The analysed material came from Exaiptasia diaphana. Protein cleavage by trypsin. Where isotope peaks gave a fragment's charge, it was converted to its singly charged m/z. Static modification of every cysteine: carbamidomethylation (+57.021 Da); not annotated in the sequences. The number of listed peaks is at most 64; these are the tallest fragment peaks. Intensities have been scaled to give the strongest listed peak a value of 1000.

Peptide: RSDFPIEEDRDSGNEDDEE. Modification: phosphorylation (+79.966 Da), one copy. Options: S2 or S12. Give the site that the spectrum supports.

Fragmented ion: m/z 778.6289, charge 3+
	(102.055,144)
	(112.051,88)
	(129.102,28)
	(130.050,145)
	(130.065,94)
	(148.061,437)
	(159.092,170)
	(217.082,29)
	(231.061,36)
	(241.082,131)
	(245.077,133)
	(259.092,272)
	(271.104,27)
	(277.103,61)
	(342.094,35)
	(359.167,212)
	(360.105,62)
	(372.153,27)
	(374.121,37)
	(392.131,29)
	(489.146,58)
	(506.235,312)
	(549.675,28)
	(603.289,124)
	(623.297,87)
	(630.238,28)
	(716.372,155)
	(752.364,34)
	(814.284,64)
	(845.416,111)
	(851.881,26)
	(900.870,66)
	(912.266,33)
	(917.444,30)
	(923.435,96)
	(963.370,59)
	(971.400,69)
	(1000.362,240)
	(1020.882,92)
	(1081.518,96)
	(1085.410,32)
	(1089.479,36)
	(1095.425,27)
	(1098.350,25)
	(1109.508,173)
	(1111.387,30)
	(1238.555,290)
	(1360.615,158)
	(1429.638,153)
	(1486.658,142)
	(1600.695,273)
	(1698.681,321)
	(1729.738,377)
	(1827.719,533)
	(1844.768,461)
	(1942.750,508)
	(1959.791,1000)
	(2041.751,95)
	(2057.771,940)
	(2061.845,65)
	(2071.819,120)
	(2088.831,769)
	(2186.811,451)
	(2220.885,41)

The site is S12: RSDFPIEEDRDS[Phospho]GNEDDEE. Modification at S12 explains b3 at 359.167, b4 at 506.235 and b11 at 1360.615; modification at S2 does not.

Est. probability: 0.99
Peaks accounted for:
ion	m/z
Imm-E	102.055
y1-H2O	130.050
y1	148.061
int. ED-CO	217.082
int. DD	231.061
int. ED	245.077
y2-H2O	259.092
y2	277.103
int. EDD-H2O	342.094
b3	359.167
int. EDD	360.105
y3-H2O	374.121
y3	392.131
y4-H2O	489.146
b4	506.235
b5	603.289
b10++	623.297
b6	716.372
b7	845.416
b16-NH3++	963.370
b17-NH3++	1020.882
b9	1089.479
b11	1360.615
b12-H3PO4	1429.638
b13-H3PO4	1486.658
b14-H3PO4	1600.695
b14	1698.681
b15-H3PO4	1729.738
b15	1827.719
b16-H3PO4	1844.768
b16	1942.750
b17-H3PO4	1959.791
b17	2057.771
b18-H3PO4	2088.831
b18	2186.811